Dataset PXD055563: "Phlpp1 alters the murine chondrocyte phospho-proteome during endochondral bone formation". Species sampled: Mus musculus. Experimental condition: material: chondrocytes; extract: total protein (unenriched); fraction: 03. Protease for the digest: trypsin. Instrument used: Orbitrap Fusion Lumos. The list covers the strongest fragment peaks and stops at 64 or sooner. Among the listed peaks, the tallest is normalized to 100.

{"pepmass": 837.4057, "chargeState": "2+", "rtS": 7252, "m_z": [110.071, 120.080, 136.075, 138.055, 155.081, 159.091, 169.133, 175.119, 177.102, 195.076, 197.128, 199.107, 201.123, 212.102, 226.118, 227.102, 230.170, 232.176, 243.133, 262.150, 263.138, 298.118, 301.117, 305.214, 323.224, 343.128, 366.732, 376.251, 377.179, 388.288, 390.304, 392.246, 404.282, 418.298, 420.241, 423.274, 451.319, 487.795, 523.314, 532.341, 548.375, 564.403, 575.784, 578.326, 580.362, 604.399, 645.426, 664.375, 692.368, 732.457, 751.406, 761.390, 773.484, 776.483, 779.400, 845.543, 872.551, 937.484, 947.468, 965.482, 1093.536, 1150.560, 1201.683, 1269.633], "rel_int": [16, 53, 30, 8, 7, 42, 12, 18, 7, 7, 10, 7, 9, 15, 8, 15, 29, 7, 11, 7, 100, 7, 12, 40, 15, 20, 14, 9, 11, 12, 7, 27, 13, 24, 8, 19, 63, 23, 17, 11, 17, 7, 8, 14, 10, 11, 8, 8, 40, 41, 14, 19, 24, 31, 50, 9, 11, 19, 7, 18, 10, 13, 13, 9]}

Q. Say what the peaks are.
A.
263.14: y2
377.18: y3
392.25: b1
578.33: b2
692.37: b3
779.40: b4
965.48: b5
1093.54: b6
1150.56: b7
761.39: b4-H2O
947.47: b5-H2O
664.38: a3
751.41: a4
937.48: a5
120.08: immonium F
159.09: immonium W
305.21: cleaved tag

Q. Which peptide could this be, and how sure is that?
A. (tmtpro)-SWNSWQGFNPF - 99%

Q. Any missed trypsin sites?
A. The peptide contains none.